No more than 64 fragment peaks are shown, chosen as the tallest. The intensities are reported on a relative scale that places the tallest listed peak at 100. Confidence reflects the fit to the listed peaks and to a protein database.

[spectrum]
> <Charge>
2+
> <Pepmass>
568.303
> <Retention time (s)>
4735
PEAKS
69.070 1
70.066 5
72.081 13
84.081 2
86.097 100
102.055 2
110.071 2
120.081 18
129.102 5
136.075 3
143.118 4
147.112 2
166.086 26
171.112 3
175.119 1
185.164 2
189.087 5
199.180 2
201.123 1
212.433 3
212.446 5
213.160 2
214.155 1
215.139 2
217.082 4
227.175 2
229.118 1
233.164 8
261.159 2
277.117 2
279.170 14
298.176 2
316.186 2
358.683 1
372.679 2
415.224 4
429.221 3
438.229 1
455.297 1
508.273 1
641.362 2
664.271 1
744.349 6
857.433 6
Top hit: SEGEKNVLIF - 0.45; or anything else - 0.55
Precursor neutral mass: 1134.591 Da
Fragment assignments: 86.097 = Imm-L/I | 166.086 = y(1) | 120.081 = Imm-F | 279.170 = y(2) | 72.081 = Imm-V | 857.433 = b(8) | 744.349 = b(7) | 189.087 = a(2) | 217.082 = b(2) | 429.221 = b(8)++ | 185.164 = internal VL-CO | 227.175 = internal LI | 261.159 = y(2)-H2O | 84.081 = Imm-K-NH3 | 372.679 = b(7)++ | 102.055 = Imm-E | 213.160 = internal VL | 199.180 = internal LI-CO | 455.297 = internal KNVL

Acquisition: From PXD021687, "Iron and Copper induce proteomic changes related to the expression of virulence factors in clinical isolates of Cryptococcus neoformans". Sample from Cryptococcus neoformans VNI. Sample conditions: strain: clinical isolate 2807 (VNI); material: cytoplasmic protein extract of yeast cells; medium: minimal medium. Digestion was done with trypsin. Acquired on Q Exactive HF.